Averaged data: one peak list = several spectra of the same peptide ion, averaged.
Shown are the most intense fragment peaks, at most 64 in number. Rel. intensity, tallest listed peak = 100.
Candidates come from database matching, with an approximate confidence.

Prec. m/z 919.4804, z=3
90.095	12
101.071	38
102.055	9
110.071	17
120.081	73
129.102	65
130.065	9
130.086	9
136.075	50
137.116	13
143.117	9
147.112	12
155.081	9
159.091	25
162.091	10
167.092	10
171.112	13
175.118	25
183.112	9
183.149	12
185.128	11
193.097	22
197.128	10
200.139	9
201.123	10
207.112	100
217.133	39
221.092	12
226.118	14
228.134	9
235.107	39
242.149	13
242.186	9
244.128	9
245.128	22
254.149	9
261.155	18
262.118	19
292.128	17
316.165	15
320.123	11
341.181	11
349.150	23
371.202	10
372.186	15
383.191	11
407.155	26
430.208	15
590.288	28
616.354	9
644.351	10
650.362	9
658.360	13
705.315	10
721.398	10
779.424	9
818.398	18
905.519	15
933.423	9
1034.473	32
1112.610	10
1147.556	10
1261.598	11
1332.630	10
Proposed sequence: GYRIVNNPADAHYWIQANVLKADK (prob. 60%)
Marked peaks: 101.07 is Q immonium; 110.07 is H immonium; 129.10 is y1-H2O; 130.09 is y1-NH3; 136.08 is Y immonium; 147.11 is y1; 159.09 is W immonium; 167.09 is y3^2; 193.10 is a2; 221.09 is b2; 244.13 is y2-H2O

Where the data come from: Taxonomy: Escherichia coli. Dissociation method: HCD.